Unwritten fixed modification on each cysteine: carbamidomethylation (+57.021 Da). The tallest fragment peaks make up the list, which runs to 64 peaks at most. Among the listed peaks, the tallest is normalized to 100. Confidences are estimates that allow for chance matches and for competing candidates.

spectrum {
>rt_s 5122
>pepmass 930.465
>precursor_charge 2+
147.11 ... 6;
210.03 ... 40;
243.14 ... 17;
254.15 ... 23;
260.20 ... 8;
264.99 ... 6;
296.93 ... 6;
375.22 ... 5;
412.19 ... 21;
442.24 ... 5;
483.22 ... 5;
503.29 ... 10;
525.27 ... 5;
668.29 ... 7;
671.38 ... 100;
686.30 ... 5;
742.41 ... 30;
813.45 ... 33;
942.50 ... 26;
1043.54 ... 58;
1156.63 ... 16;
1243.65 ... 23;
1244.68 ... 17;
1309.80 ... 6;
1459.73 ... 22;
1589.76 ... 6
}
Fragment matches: y1 147.11; y2 260.20; y3 375.22; y5 503.29; y7 671.38; y8 742.41; y9 813.45; y10 942.50; y11 1043.54; y12 1156.63; y13 1243.65; y15 1459.73; b3-H2O 254.15; b7-H2O 686.30; int LE 243.14; int PAGAD 412.19; int PAGADI 525.27
Assignment: GTLEDTSLTEAAPAGADIK
Posterior probability: 99%
Modifications: none; Molecular formula: C78H130N20O32; Calculated mass: 1858.9160 Da; Bonds covered: 12 of 18; Observed mass: 1858.915 Da

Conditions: The proteins underwent trypsin digestion. Instrument: Q Exactive.